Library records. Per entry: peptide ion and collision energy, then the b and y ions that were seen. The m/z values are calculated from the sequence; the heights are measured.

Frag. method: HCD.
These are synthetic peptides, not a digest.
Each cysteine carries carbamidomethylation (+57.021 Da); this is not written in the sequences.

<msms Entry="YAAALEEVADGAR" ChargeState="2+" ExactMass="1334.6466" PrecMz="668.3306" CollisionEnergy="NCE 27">
<mz_values>175.12 235.11 246.16 303.18 306.14 377.18 418.20 423.70 480.24 489.24 490.27 515.76 551.28 586.80 588.31 619.31 717.35 748.35 846.40 959.48 1030.52 1101.55 1172.59</mz_values>
<intensity_values>0.06 0.83 0.02 0.37 0.87 0.45 0.18 0.01 0.08 0.43 0.19 0.02 0.05 0.01 0.34 0.07 0.54 0.05 1.00 0.68 0.37 0.38 0.06</intensity_values>
<label>"y1" "b2" "y2" "y3" "b3" "b4" "y4" "y8(2+)" "y9(2+)" "y5" "b5" "y10(2+)" "y11(2+)" "y12(2+)" "y6" "b6" "y7" "b7" "y8" "y9" "y10" "y11" "y12"</label>
</msms>

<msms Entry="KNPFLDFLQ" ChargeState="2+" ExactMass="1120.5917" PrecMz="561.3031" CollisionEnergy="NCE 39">
<mz_values>147.08 260.16 487.27 600.35 715.38 862.45 975.53</mz_values>
<intensity_values>0.73 0.10 0.21 0.19 1.00 0.66 0.09</intensity_values>
<label>"y1" "y2" "b4" "b5" "b6" "b7" "b8"</label>
</msms>

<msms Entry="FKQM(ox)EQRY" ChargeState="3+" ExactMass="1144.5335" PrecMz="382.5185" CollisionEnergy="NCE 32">
<mz_values>182.08 276.17 338.18 404.23 466.24 499.74 595.28 742.32 870.38</mz_values>
<intensity_values>0.37 0.27 0.53 0.28 1.00 0.40 0.72 0.24 0.21</intensity_values>
<label>"y1" "b2" "y2" "b3" "y3" "y7(2+)" "y4" "y5" "y6"</label>
</msms>

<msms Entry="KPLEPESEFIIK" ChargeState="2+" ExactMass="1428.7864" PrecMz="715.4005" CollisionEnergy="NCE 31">
<mz_values>147.11 226.15 260.20 339.24 373.28 468.28 481.76 520.35 529.26 585.81 642.35 651.35 694.38 736.42 781.41 910.45 962.52 1057.52 1091.56 1170.60 1204.65 1283.69 1301.70</mz_values>
<intensity_values>0.33 0.20 0.41 0.11 0.06 0.29 0.06 0.12 0.17 0.06 0.04 0.40 0.02 0.08 0.02 0.25 1.00 0.48 0.31 0.47 0.32 0.17 0.35</intensity_values>
<label>"y1" "b2" "y2" "b3" "y3" "b4" "y8(2+)" "y4" "b9(2+)" "b10(2+)" "b11(2+)" "y11(2+)" "b6" "y6" "b7" "b8" "y8" "b9" "y9" "b10" "y10" "b11" "y11"</label>
</msms>

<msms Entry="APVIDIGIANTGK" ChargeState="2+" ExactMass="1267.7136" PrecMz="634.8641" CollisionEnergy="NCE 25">
<mz_values>147.11 169.10 204.13 268.17 305.18 381.25 419.22 490.26 496.28 501.28 550.82 599.35 603.35 609.36 660.37 666.38 773.45 779.47 850.50 888.48 964.55 1001.56 1065.59 1100.63 1197.68</mz_values>
<intensity_values>0.03 0.61 0.08 0.96 0.09 0.43 0.14 0.29 0.45 0.02 0.05 1.00 0.17 0.30 1.00 0.08 0.36 0.07 0.04 0.87 0.02 0.72 0.01 0.29 0.01</intensity_values>
<label>"y1" "b2" "y2" "b3" "y3" "b4" "y4" "y5" "b5" "y10(2+)" "y11(2+)" "y12(2+)" "y6" "b6" "y7" "b7" "y8" "b8" "b9" "y9" "b10" "y10" "b11" "y11" "y12"</label>
</msms>

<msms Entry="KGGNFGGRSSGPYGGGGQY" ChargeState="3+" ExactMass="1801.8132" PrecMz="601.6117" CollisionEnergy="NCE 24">
<mz_values>182.08 310.14 367.16 474.74 503.25 504.26 538.23 551.77 633.30 661.82 690.33 718.84 747.35 811.38</mz_values>
<intensity_values>0.50 0.03 0.01 0.03 0.05 0.02 0.02 0.03 0.35 0.18 0.28 0.45 0.37 1.00</intensity_values>
<label>"y1" "y2" "y3" "b10(2+)" "b11(2+)" "b5" "y6" "b12(2+)" "b13(2+)" "b14(2+)" "b15(2+)" "b16(2+)" "b17(2+)" "b18(2+)"</label>
</msms>

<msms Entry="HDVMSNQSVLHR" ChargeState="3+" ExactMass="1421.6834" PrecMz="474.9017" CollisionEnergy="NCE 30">
<mz_values>156.59 175.12 213.13 242.10 253.09 262.67 285.62 306.18 312.18 342.64 352.16 370.21 406.67 425.26 450.19 470.75 483.20 524.33 536.27 570.23 585.81 611.36 643.32 684.28 739.42 812.34 853.46 899.37 940.50 998.44 1111.52</mz_values>
<intensity_values>0.04 0.29 0.10 0.01 0.31 0.06 0.05 0.05 0.37 0.14 0.46 0.01 0.09 0.95 0.05 0.03 0.63 0.64 0.02 0.25 0.01 1.00 0.02 0.24 0.15 0.07 0.03 0.05 0.06 0.03 0.01</intensity_values>
<label>"y2(2+)" "y1" "y3(2+)" "b4(2+)" "b2" "y4(2+)" "b5(2+)" "y5(2+)" "y2" "b6(2+)" "b3" "y6(2+)" "b7(2+)" "y3" "b8(2+)" "y8(2+)" "b4" "y4" "y9(2+)" "b5" "y10(2+)" "y5" "y11(2+)" "b6" "y6" "b7" "y7" "b8" "y8" "b9" "b10"</label>
</msms>

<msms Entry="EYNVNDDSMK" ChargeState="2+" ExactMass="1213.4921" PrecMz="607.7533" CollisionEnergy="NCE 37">
<mz_values>147.11 278.15 293.11 365.19 407.16 480.21 595.24 709.28 808.35 922.39 1085.46</mz_values>
<intensity_values>0.42 0.35 0.20 0.63 0.09 0.48 0.42 1.00 0.36 0.36 0.02</intensity_values>
<label>"y1" "y2" "b2" "y3" "b3" "y4" "y5" "y6" "y7" "y8" "y9"</label>
</msms>

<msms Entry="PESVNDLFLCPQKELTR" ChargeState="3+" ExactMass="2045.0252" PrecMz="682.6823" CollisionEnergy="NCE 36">
<mz_values>175.12 227.10 276.17 314.13 389.25 413.20 436.25 516.27 518.29 572.81 642.27 646.39 702.89 755.36 760.40 774.45 817.42 866.96 871.50 902.43 910.47 974.99 1015.51 1031.53 1144.61 1291.68 1404.77 1519.79</mz_values>
<intensity_values>0.10 0.30 0.04 0.21 0.11 0.04 0.13 0.10 0.14 0.04 0.19 0.17 0.06 0.07 0.03 0.09 0.05 0.02 1.00 0.04 0.05 0.02 0.03 0.44 0.30 0.18 0.03 0.02</intensity_values>
<label>"y1" "b2" "y2" "b3" "y3" "b4" "y7(2+)" "y8(2+)" "y4" "y9(2+)" "b6" "y5" "y11(2+)" "b7" "y12(2+)" "y6" "y13(2+)" "y14(2+)" "y7" "b8" "y15(2+)" "y16(2+)" "b9" "y8" "y9" "y10" "y11" "y12"</label>
</msms>

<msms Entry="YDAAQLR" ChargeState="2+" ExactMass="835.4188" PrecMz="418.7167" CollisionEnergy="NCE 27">
<mz_values>175.12 279.10 288.20 350.13 416.26 487.30 558.34 673.36</mz_values>
<intensity_values>0.06 0.36 0.06 0.07 0.17 0.27 1.00 0.81</intensity_values>
<label>"y1" "b2" "y2" "b3" "y3" "y4" "y5" "y6"</label>
</msms>